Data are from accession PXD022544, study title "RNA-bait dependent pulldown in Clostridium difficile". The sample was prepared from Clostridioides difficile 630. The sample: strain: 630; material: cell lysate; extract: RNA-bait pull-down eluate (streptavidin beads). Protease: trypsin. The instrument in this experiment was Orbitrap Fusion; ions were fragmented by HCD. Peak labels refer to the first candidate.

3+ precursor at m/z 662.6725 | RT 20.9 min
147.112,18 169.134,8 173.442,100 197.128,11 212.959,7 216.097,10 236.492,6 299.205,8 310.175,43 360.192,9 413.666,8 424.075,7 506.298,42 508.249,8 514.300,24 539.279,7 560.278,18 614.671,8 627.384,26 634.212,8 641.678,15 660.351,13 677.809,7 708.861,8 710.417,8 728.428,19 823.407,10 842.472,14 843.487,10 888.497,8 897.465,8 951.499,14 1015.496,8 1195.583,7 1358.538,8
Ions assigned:
147.112	y1
310.175	y2
506.298	y4
1015.496	y8
508.249	y8++
299.205	b3
514.300	b6
627.384	b7
728.428	b8
842.472	b9
951.499	y8-CH4SO
710.417	b8-H2O
169.134	internal PV-CO
197.128	internal PV
216.097	internal TN
360.192	internal PVY
Top hit: KGISGALTNESM(+15.99)M(+15.99)KPVYK (prob. 0.99)
PTMs: oxidation on M12 and oxidation on M13; Chemical formula: C85H144N22O28S2; Calculated mass: 1984.9962 Da; Intensity explained: 50%; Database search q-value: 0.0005; Species: Clostridioides difficile; Residues the ladder does not order: K1-I3, S4-A6, S11-K14, P15-V16